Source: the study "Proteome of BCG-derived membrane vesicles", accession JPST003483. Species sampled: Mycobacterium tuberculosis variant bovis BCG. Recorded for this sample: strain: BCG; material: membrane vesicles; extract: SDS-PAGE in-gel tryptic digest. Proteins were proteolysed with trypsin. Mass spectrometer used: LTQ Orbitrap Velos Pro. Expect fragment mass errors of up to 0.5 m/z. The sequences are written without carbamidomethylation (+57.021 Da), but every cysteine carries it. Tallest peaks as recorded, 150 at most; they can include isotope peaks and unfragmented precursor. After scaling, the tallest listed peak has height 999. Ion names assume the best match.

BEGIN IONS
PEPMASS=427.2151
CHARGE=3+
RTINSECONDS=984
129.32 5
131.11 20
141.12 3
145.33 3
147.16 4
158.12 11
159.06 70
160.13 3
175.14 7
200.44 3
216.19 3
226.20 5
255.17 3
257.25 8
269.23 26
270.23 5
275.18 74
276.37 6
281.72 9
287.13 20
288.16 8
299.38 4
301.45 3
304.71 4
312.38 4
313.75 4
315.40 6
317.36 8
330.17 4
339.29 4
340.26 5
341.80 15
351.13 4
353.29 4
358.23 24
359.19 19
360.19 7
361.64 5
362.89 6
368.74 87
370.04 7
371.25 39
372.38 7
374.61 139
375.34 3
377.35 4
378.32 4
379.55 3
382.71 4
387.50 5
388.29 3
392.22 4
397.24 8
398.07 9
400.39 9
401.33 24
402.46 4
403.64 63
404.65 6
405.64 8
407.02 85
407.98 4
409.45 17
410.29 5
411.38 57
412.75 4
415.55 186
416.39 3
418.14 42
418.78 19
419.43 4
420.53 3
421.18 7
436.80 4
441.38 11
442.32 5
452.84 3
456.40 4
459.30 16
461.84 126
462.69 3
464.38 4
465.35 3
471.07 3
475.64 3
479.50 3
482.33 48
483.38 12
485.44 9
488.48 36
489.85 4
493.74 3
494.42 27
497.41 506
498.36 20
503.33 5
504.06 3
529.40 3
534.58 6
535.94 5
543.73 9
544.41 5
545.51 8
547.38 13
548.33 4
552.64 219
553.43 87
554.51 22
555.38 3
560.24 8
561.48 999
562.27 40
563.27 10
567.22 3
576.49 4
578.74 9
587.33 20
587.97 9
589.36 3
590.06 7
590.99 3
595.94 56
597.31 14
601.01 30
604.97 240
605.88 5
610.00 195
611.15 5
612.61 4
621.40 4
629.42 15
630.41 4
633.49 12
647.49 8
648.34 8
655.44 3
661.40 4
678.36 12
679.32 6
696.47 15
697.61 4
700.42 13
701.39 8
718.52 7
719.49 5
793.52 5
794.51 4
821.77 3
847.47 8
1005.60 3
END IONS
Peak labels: 275.18 is y2, 411.38 is y8++, 461.84 is y9++, 497.41 is y10++, 561.48 is y11++, 374.61 is y11+++, 604.97 is y12++, 403.64 is y12+++, 159.06 is b2, 287.13 is b3, 358.23 is b4, 368.74 is y11-H2O+++, 595.94 is y12-H2O++, 269.23 is b3-H2O, 401.33 is b9-H2O++, 494.42 is b11-H2O++, 131.11 is a2, 552.64 is y11-H2O++ or y11-NH3++
Top hit: ASQATGMATADKK
Certainty: secure, 99%
Close rivals: nothing close
Elemental formula: C51H90N16O20S | Share of listed intensity explained: 64% | Bonds covered: 6 of 12 | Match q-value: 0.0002 | Protein: Trehalose monomycolate exporter MmpL3 (mmpL3, P9WJV5) | Residues: 114-126 | Measured neutral mass: 1278.623 Da | Residues the ladder does not order: G6-D11